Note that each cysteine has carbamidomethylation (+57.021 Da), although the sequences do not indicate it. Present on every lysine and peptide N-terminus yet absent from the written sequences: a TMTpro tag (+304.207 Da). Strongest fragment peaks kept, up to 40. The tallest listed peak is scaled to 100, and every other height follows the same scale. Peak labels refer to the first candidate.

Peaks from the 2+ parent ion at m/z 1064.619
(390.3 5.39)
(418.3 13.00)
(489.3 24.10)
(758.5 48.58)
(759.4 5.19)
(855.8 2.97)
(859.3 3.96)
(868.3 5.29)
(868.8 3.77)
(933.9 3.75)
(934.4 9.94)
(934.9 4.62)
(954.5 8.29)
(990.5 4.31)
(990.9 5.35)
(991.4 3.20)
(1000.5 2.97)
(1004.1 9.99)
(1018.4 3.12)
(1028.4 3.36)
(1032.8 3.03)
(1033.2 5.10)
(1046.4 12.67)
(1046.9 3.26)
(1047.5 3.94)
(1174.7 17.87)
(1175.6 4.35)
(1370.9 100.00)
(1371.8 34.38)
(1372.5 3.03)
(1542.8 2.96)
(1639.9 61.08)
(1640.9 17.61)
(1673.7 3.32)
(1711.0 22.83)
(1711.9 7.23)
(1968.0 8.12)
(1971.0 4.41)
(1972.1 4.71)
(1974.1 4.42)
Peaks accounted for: 1174.7 = y10; 1370.9 = y12; 1542.8 = y14; 1639.9 = y15; 1711.0 = y16; 855.8 = y16++; 418.3 = b1; 489.3 = b2; 758.5 = b5; 954.5 = b7; 390.3 = a1; 759.4 = b5 isotope; 1175.6 = y10 isotope; 1371.8 = y12 isotope; 1640.9 = y15 isotope; 1711.9 = y16 isotope
Best match: LAPGDPVPYIIELSIAR 90%
Calculated monoisotopic mass: 2127.2264 Da
Bond coverage: 5 of 16
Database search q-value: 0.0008
From protein: Putative membrane protein (KY5_5094c, A0A291QES8)
Residues: 177-193
Precursor neutral mass: 2127.223 Da
Termini: one end was not made by the enzyme
Order taken from the database: G4-D5, P6-V7, P8-R17

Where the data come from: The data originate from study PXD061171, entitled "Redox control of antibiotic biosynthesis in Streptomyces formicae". The sample analysed here came from Streptomyces formicae. Recorded for this sample: material: whole-cell biomass; medium: SFM agar; time: 5 days growth. Digestion: trypsin. Instrument: Orbitrap Eclipse (fragmentation by CID). Fragment tolerance: 0.5 m/z.